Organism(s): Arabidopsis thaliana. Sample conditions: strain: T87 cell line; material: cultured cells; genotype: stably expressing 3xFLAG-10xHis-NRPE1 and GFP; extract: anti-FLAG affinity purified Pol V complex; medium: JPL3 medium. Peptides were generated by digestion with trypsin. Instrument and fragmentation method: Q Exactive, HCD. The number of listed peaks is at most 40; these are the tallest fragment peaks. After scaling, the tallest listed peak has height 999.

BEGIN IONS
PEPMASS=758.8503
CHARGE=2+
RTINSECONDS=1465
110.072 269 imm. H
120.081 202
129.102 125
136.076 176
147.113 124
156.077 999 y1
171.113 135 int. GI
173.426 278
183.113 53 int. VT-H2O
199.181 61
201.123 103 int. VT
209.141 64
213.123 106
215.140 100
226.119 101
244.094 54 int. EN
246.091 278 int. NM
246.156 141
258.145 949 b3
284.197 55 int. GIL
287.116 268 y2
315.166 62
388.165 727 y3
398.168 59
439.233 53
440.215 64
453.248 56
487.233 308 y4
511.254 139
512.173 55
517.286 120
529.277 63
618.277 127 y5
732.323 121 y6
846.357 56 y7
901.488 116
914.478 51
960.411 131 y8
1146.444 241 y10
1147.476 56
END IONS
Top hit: SGILGENNNMVTMH 0.98
PTMs: none
Chemical formula: C61H101N19O22S2
Calculated monoisotopic mass: 1515.6810 Da
Share of listed intensity explained: 67%
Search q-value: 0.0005
Neutral mass: 1515.686 Da
Cleavage: one end was not made by the enzyme